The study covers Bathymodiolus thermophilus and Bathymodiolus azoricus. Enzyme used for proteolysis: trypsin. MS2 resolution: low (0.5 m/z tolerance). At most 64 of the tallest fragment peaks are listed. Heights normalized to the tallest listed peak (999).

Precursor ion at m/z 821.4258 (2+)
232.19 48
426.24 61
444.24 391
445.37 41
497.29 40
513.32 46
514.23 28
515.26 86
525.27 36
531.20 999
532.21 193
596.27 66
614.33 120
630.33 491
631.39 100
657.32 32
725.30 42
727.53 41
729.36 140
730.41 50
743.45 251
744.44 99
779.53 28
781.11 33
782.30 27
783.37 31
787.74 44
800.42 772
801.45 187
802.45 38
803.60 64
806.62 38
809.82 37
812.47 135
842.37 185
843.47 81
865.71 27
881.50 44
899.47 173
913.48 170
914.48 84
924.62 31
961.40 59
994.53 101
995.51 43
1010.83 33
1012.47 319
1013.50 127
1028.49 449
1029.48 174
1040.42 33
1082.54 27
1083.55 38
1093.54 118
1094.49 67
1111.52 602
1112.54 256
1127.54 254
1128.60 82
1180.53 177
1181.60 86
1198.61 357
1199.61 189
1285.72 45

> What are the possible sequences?
1) VADASAVDIGIVSPDGR	0.99

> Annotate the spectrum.
y2 at 232.19, y4 at 444.24, y5 at 531.20, y6 at 630.33, y7 at 743.45, y8 at 800.42, y9 at 913.48, y10 at 1028.49, y11 at 1127.54, y12 at 1198.61, y13 at 1285.72, b6 at 515.26, b7 at 614.33, b8 at 729.36, b9 at 842.37, b10 at 899.47, b11 at 1012.47, b12 at 1111.52, y5-18 at 513.32, y7-18 at 725.30, y8-17 at 783.37, b6-18 at 497.29, b7-18 at 596.27, b10-18 at 881.50, b11-18 at 994.53, b12-18 at 1093.54, a12 at 1083.55, b13-18 or y12-18 at 1180.53, precursor-18^2 at 812.47, y4 isotope at 445.37, y5 isotope at 532.21, y6 isotope at 631.39, b8 isotope at 730.41, y7 isotope at 744.44, y8 isotope at 801.45, b9 isotope at 843.47, y9 isotope at 914.48, b11 isotope at 1013.50, y10 isotope at 1029.48, b12-18 isotope at 1094.49, b12 isotope at 1112.54, y11 isotope at 1128.60, y12 isotope at 1199.61

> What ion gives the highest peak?
The peak at m/z 531.20 is the ion y5, which here means the last 5 residues (SPDGR), charge 1+.

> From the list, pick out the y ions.
y2, y4, y5, y6, y7, y8, y9, y10, y11, y12 and y13.

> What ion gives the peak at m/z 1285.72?
That peak, m/z 1285.72, is y13: the last 13 residues (SAVDIGIVSPDGR), charge 1+.